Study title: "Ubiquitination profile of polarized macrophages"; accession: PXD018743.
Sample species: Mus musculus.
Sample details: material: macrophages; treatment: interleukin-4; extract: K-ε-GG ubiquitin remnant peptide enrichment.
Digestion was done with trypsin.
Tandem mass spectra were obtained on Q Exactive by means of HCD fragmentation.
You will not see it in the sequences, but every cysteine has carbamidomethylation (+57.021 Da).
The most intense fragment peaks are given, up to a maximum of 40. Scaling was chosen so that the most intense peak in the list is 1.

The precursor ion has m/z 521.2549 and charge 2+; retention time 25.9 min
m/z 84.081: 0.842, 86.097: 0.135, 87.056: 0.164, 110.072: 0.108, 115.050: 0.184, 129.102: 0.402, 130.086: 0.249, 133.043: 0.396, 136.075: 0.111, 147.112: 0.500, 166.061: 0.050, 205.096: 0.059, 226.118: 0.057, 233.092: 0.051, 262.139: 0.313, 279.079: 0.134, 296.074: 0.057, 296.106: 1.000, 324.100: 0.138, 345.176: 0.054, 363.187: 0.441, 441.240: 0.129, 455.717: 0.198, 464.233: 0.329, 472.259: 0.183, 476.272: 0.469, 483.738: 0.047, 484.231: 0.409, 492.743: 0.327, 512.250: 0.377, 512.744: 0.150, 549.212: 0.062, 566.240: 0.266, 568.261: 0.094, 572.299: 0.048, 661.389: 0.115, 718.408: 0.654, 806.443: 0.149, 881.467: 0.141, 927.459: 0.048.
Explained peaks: 147.112 y1, 262.139 y2, 363.187 y3, 476.272 y4, 718.408 y5, 881.467 y6, 441.240 y6++, 324.100 b2, 566.240 b3, 129.102 y1-H2O, 130.086 y1-NH3, 345.176 y3-H2O, 549.212 b3-NH3, 133.043 a1, 296.106 a2, 512.250 prec-H2O++, 512.744 prec-NH3++, 572.299 int K(+114.04)LTD, 84.081 immonium K-NH3, 86.097 immonium L/I, 136.075 immonium Y
Candidate: CYK(+114.04)LTDK
Conf.: high
Formula: C44H72N12O15S | Mass error: -0.8 ppm | Bonds covered: 6 of 6 | Precursor neutral mass: 1040.495 Da | Residues whose order the peaks leave open: none